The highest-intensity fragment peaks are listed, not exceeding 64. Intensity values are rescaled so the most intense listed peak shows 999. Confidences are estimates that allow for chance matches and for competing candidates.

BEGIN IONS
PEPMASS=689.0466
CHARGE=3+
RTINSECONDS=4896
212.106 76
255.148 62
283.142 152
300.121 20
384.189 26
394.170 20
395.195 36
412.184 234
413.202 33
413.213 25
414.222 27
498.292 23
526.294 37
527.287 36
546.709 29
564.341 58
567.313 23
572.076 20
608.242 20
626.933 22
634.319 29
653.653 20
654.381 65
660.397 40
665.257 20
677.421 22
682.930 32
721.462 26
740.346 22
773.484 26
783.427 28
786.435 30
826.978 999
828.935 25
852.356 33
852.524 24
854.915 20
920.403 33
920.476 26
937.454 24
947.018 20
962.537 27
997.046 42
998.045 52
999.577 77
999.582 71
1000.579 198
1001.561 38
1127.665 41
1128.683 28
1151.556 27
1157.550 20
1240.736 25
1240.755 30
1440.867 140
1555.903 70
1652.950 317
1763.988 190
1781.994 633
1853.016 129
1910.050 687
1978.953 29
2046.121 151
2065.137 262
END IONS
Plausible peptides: no confident match
Precursor neutral mass: 2064.118 Da

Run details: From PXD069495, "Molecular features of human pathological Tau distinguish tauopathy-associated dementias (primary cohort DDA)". Derived from Homo sapiens. Experimental condition: material: cerebral cortex; clinical group: chronic traumatic encephalopathy; extract: sarkosyl-insoluble fraction. The peptides come from proteins digested with trypsin. Data acquired on timsTOF Pro.